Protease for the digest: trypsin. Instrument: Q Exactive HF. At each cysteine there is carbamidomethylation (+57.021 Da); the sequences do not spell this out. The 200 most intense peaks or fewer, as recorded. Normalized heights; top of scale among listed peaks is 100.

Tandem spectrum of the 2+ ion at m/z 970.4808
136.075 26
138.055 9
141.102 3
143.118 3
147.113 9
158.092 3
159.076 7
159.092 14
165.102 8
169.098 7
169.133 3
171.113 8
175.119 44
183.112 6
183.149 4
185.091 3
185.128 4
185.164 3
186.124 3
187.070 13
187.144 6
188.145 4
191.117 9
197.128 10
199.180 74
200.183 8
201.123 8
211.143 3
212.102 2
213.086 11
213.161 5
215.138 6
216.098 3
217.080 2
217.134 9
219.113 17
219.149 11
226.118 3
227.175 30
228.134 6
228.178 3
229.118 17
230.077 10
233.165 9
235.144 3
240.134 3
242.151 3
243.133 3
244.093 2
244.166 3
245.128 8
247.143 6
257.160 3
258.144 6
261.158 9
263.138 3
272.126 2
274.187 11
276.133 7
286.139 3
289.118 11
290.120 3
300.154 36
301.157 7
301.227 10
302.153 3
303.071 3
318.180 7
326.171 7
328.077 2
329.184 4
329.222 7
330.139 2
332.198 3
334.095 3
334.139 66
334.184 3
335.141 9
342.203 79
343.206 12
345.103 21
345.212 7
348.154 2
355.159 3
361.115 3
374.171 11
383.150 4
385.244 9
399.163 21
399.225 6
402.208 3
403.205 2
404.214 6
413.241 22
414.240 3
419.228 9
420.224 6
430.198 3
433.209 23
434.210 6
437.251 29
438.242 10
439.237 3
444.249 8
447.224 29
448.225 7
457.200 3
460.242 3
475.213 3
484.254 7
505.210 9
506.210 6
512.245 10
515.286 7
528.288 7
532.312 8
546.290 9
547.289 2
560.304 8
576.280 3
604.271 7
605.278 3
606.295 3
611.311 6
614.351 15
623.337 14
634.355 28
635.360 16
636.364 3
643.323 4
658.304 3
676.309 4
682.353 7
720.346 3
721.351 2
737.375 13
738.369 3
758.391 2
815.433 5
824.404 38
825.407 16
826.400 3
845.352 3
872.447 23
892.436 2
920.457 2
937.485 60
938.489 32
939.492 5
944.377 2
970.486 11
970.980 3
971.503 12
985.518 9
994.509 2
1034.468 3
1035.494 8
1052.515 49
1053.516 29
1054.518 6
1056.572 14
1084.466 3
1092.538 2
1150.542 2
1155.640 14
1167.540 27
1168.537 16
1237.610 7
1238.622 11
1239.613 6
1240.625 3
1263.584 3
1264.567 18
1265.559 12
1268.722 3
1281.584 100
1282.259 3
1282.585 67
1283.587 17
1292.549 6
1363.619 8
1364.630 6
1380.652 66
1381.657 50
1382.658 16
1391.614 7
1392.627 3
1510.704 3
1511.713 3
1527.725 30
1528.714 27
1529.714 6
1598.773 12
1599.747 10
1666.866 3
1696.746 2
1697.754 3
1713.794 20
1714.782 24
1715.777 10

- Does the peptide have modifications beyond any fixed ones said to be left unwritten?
  No, none.

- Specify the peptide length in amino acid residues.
  Length: 16 residues.

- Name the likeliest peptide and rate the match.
  1) LIDAFVNDDLSNWYVR, confident, 99%

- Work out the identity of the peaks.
  175.119 = y1, 274.187 = y2, 437.251 = y3, 623.337 = y4, 737.375 = y5, 824.404 = y6, 937.485 = y7, 1052.515 = y8, 1167.540 = y9, 1281.584 = y10, 1380.652 = y11, 1527.725 = y12, 1598.773 = y13, 1713.794 = y14, 227.175 = b2, 342.203 = b3, 413.241 = b4, 560.304 = b5, 158.092 = y1-NH3, 257.160 = y2-NH3, 420.224 = y3-NH3, 606.295 = y4-NH3, 720.346 = y5-NH3, 920.457 = y7-NH3, 1035.494 = y8-NH3, 1263.584 = y10-H2O, 1264.567 = y10-NH3, 1363.619 = y11-NH3, 1510.704 = y12-NH3, 1696.746 = y14-NH3, 199.180 = a2, 385.244 = a4, 532.312 = a5, 970.486 = p++, 159.076 = int(DA-CO), 183.112 = int(LS-H2O), 187.070 = int(DA), 191.117 = int(AF-CO), 201.123 = int(LS), 219.113 = int(AF), 219.149 = int(FV-CO), 229.118 = int(ID), 230.077 = int(ND), 235.144 = int(YV-CO), 247.143 = int(FV), 263.138 = int(YV), 300.154 = int(IDA), 318.180 = int(AFV), 334.139 = int(DAF), 345.103 = int(NDD), 433.209 = int(DAFV), 447.224 = int(IDAF), 136.075 = immonium Y, 159.092 = immonium W, 200.183 = a2 M+1, 228.178 = b2 M+1, 301.157 = int(IDA) M+1, 335.141 = int(DAF) M+1, 343.206 = b3 M+1, 414.240 = b4 M+1, 434.210 = int(DAFV) M+1, 448.225 = int(IDAF) M+1, 721.351 = y5-NH3 M+1, 825.407 = y6 M+1, 938.489 = y7 M+1, 939.492 = y7 M+2, 970.980 = p++ M+1, 1053.516 = y8 M+1, 1054.518 = y8 M+2, 1168.537 = y9 M+1, 1282.585 = y10 M+1, 1283.587 = y10 M+2, 1364.630 = y11-NH3 M+1, 1381.657 = y11 M+1, 1382.658 = y11 M+2, 1511.713 = y12-NH3 M+1, 1697.754 = y14-NH3 M+1

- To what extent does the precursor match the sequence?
  Compared with the calculated m/z (970.4811), the error amounts to -0.3 ppm.

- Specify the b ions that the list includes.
  b2, b3, b4 and b5.

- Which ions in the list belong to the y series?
  y1, y2, y3, y4, y5, y6, y7, y8, y9, y10, y11, y12, y13 and y14.

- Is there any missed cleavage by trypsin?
  None present.